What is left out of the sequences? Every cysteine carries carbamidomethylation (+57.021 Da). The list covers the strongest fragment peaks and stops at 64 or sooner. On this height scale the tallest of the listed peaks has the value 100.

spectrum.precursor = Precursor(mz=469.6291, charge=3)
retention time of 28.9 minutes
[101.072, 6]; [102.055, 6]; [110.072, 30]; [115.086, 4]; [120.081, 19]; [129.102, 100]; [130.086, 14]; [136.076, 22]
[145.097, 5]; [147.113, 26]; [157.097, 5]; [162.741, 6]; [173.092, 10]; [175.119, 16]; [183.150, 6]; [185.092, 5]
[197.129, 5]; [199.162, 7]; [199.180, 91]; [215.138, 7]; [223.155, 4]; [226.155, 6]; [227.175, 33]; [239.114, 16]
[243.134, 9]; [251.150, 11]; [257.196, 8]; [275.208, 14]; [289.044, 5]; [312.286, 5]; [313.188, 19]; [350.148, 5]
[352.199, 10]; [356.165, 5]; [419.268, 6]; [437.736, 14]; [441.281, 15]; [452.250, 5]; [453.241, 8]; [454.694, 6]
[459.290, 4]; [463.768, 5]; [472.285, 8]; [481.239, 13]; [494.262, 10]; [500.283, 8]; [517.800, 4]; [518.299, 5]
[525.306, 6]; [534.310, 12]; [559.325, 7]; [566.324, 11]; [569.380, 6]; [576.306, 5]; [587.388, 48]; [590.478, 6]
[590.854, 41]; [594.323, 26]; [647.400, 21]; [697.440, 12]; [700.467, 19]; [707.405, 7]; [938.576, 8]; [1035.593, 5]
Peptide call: LLLETHLPSKKK
How sure: firm, 99%
Other possibilities: none
Chemical formula: C65H115N17O17 | Calculated mass: 1405.8657 Da | Precursor mass error: -0.2 ppm | Share of listed intensity explained: 69% | Bond coverage: 9 of 11 | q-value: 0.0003 | Source protein: Nucleolar protein 56 (NOP56, O00567) | Protein positions: 78-89 | Order not shown by the fragments: P8-K10
Annotation:
[101.072, 6] <n/a>; [102.055, 6] <immonium E>; [110.072, 30] <immonium H>; [115.086, 4] <n/a>; [120.081, 19] <n/a>; [129.102, 100] <y_1-H2O>; [130.086, 14] <y_1-NH3>; [136.076, 22] <n/a>
[145.097, 5] <n/a>; [147.113, 26] <y_1>; [157.097, 5] <internal PS-CO>; [162.741, 6] <n/a>; [173.092, 10] <n/a>; [175.119, 16] <n/a>; [183.150, 6] <n/a>; [185.092, 5] <internal PS>
[197.129, 5] <n/a>; [199.162, 7] <n/a>; [199.180, 91] <a_2>; [215.138, 7] <internal LE-CO>; [223.155, 4] <internal HL-CO>; [226.155, 6] <n/a>; [227.175, 33] <b_2>; [239.114, 16] <internal TH>
[243.134, 9] <internal LE>; [251.150, 11] <internal HL>; [257.196, 8] <y_2-H2O>; [275.208, 14] <y_2>; [289.044, 5] <n/a>; [312.286, 5] <n/a>; [313.188, 19] <internal PSK>; [350.148, 5] <n/a>
[352.199, 10] <internal THL>; [356.165, 5] <n/a>; [419.268, 6] <y_7^2>; [437.736, 14] <n/a>; [441.281, 15] <internal PSKK>; [452.250, 5] <n/a>; [453.241, 8] <n/a>; [454.694, 6] <n/a>
[459.290, 4] <n/a>; [463.768, 5] <n/a>; [472.285, 8] <n/a>; [481.239, 13] <internal LETH>; [494.262, 10] <n/a>; [500.283, 8] <n/a>; [517.800, 4] <n/a>; [518.299, 5] <n/a>
[525.306, 6] <y_9-H2O^2>; [534.310, 12] <y_9^2>; [559.325, 7] <n/a>; [566.324, 11] <n/a>; [569.380, 6] <y_5-H2O>; [576.306, 5] <n/a>; [587.388, 48] <y_5>; [590.478, 6] <n/a>
[590.854, 41] <y_10^2>; [594.323, 26] <n/a>; [647.400, 21] <y_11^2>; [697.440, 12] <n/a>; [700.467, 19] <y_6>; [707.405, 7] <b_6>; [938.576, 8] <y_8>; [1035.593, 5] <n/a>

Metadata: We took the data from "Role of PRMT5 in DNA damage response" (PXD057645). Derived from Homo sapiens. Sample conditions: treatment: untreated. Enzyme: trypsin. The peptide ions were fragmented by HCD; the mass spectrometer was Orbitrap Exploris 240.